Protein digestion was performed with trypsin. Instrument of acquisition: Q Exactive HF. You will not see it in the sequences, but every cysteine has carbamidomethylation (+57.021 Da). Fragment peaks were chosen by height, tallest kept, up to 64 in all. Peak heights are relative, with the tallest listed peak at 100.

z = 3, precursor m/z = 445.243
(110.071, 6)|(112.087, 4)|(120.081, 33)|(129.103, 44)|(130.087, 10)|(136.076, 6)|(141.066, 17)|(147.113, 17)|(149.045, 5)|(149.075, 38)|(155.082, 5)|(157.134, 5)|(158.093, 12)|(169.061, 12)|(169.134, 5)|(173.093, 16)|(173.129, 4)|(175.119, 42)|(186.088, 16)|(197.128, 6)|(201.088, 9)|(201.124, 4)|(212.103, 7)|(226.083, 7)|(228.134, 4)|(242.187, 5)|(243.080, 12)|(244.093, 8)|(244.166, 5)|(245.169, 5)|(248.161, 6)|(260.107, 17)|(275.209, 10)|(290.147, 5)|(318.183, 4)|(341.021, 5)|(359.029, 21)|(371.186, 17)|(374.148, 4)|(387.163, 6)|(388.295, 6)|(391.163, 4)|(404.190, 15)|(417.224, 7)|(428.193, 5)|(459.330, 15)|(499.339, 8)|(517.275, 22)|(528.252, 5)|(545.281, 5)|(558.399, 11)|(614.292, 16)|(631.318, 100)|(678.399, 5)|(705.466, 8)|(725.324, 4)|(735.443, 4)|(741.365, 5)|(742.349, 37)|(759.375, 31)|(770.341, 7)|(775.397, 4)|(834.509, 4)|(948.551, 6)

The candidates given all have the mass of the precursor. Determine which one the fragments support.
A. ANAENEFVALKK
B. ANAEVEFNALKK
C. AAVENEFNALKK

Answer: A

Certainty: 0.99
Peaks accounted for: 120.081 is F immonium | 129.103 is y1-H2O | 130.087 is y1-NH3 | 147.113 is y1 | 158.093 is a2 | 169.061 is b2-NH3 | 186.088 is b2 | 275.209 is y2 | 318.183 is int. FVA | 388.295 is y3 | 391.163 is int. NEF | 459.330 is y4 | 558.399 is y5 | 705.466 is y6 | 834.509 is y7 | 948.551 is y8